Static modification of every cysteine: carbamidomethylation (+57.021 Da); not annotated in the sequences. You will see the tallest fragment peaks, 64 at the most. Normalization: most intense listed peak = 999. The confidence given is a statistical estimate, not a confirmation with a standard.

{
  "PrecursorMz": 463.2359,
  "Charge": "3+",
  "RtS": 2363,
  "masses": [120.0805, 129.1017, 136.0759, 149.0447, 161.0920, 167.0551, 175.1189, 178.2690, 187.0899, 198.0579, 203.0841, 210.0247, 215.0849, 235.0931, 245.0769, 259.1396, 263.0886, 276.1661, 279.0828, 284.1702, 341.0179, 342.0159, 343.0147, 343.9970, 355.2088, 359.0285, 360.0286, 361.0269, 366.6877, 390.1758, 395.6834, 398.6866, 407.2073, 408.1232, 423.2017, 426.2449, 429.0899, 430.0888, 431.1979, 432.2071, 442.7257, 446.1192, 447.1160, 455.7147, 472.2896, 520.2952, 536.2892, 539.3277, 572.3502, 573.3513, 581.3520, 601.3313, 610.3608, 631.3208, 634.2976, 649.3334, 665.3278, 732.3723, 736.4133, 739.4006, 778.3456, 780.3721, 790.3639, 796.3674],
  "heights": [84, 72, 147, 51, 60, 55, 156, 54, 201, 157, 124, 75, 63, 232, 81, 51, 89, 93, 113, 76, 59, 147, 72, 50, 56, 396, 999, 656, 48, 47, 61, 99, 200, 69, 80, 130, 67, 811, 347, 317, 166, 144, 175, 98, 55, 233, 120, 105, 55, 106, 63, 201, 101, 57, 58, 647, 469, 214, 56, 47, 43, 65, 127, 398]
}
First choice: K[Carbamyl]SNFEEALAAHK
Assignment confidence: 0.35
Peak identities: 284.1702 y2 +HK, 355.2088 y3 +A, 426.2449 y4 +A, 539.3277 y5 +L, 610.3608 y6 +A, 739.4006 y7 +E, 259.1396 b2 +K[Carbamyl]S, 778.3456 b6, 129.1017 y1-H2O, 120.0805 imm F

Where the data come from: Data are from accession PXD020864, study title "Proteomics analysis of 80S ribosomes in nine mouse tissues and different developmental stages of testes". organism=Mus musculus. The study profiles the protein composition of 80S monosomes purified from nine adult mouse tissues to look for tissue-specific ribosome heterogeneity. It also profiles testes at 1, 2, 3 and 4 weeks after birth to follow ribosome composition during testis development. The peptides come from proteins digested with trypsin. These are HCD spectra acquired on Orbitrap Fusion Lumos.